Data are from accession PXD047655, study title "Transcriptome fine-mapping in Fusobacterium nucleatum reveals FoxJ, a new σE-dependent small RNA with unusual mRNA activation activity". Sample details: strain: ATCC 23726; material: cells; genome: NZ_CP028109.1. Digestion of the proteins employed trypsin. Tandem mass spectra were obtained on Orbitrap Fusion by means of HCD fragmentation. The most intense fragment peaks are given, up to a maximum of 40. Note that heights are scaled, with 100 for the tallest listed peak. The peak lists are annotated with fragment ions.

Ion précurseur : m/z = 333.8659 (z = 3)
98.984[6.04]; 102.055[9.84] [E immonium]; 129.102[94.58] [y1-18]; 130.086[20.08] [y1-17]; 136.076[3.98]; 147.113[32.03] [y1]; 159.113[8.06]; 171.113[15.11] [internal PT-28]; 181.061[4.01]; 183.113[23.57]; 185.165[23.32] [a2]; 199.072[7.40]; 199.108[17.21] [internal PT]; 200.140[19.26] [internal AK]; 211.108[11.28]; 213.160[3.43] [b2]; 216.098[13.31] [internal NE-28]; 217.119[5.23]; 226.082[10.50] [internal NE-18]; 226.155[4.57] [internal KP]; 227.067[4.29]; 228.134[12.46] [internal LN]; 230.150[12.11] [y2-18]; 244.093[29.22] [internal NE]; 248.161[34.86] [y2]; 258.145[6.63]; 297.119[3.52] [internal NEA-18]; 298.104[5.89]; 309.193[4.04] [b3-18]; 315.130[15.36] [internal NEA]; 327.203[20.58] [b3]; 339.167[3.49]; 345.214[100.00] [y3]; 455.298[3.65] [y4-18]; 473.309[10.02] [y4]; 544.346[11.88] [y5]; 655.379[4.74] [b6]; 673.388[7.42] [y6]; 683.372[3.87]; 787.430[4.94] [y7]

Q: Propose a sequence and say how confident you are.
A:
- VLNEAKPTK | 0.99

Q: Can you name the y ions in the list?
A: y1, y2, y3, y4, y5, y6 and y7.